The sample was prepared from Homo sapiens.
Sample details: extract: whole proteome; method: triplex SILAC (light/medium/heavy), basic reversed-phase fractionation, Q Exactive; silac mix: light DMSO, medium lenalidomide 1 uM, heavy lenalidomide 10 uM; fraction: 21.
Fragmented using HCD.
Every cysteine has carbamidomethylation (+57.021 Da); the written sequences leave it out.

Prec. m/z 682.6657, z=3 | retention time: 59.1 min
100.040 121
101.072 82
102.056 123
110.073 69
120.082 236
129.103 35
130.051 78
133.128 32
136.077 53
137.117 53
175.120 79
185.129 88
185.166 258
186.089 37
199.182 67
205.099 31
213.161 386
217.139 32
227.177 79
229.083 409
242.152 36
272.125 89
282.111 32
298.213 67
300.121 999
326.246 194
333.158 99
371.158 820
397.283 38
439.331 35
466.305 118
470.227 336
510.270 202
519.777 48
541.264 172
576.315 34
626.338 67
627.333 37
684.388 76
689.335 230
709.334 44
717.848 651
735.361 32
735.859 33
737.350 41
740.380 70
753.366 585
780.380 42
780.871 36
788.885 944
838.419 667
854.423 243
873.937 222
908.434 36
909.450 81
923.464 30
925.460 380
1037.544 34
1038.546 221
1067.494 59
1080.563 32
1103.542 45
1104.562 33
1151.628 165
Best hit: (ac)-GEAAVAAGPCPLREDSFTR
Est. probability: 99%
Modified residues: acetylation on the N-terminus
Monoisotopic mass: 2044.9636 Da
Precursor mass error: +5.7 ppm
Matched intensity: 66%
From protein: KICSTOR complex protein kaptin (KPTN, Q9Y664)
Position in protein: 3-21
Species: Homo sapiens
Neutral mass: 2044.975 Da
Fragment matches: [(175.120, "y1"), (510.270, "y4"), (689.335, "y11++"), (717.848, "y12++"), (753.366, "y13++"), (788.885, "y14++"), (838.419, "y15++"), (873.937, "y16++"), (909.450, "y17++"), (100.040, "b1"), (229.083, "b2"), (300.121, "b3"), (371.158, "b4"), (470.227, "b5"), (541.264, "b6"), (709.334, "y12-NH3++"), (282.111, "b3-H2O"), (272.125, "a3"), (242.152, "int(AAV)"), (102.056, "Imm-E"), (120.082, "Imm-F")]